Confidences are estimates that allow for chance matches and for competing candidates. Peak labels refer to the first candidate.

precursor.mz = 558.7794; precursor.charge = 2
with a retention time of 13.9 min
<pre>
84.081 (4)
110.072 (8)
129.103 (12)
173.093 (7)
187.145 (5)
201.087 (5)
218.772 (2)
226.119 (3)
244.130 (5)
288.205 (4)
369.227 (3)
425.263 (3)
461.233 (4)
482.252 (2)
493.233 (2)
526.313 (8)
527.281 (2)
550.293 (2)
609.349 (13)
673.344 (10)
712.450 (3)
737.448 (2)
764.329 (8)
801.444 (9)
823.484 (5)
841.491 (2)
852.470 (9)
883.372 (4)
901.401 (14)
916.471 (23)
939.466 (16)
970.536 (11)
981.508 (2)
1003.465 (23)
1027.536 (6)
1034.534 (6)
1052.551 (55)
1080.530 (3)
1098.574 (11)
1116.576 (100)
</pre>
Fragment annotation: y2 = 288.205, y3 = 425.263, y4 = 526.313, y5 = 673.344, y6 = 801.444, y7 = 916.471, b2 = 201.087, b8^2+ = 493.233, y5-64 = 609.349, y6-64 = 737.448, y7-64 = 852.470, a2 = 173.093, K-17 immonium = 84.081, H immonium = 110.072
Candidate: AEDKM[Oxidation]THRI (confidence 0.99)
Mods: oxidation on M5
Matched intensity: 26%
Bond coverage: 7 of 8
From protein: G patch domain and ankyrin repeat-containing protein 1 (GPANK1, O95872)
Protein's organism: Homo sapiens
Measured neutral mass: 1115.544 Da

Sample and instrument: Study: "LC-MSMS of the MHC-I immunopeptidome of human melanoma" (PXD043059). Source organism: Homo sapiens. Recorded for this sample: extract: MHC class I immunoprecipitated peptides. These peptides were analyzed without prior protease digestion. What were the spectra measured on? orbitrap.